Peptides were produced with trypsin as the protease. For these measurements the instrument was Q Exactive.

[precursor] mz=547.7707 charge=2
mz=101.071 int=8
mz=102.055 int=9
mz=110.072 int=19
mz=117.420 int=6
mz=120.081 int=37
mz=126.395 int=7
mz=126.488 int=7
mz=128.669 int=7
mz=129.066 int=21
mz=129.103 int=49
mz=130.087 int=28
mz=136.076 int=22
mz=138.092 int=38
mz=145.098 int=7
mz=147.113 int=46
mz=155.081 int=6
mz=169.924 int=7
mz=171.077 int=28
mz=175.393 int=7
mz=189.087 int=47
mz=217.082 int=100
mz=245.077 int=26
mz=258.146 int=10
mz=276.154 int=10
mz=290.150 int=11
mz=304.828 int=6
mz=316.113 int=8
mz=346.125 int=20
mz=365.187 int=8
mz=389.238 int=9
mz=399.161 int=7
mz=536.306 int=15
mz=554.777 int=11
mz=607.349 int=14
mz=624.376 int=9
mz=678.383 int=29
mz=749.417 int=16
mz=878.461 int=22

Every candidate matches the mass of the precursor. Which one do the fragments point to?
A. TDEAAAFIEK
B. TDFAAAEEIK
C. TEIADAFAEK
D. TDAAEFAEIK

Candidate A, TDEAAAFIEK. Matched ions (b and y): 10 for A, 4 for B, 2 for C and 5 for D.

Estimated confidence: very strong
Explained peaks:
102.055: E immonium
120.081: F immonium
129.103: y1-H2O
130.087: y1-NH3
147.113: y1
189.087: a2
217.082: b2
245.077: internal DE
258.146: y2-H2O
276.154: y2
290.150: internal AAF
316.113: internal DEA
346.125: b3
389.238: y3
536.306: y4
607.349: y5
678.383: y6
749.417: y7
878.461: y8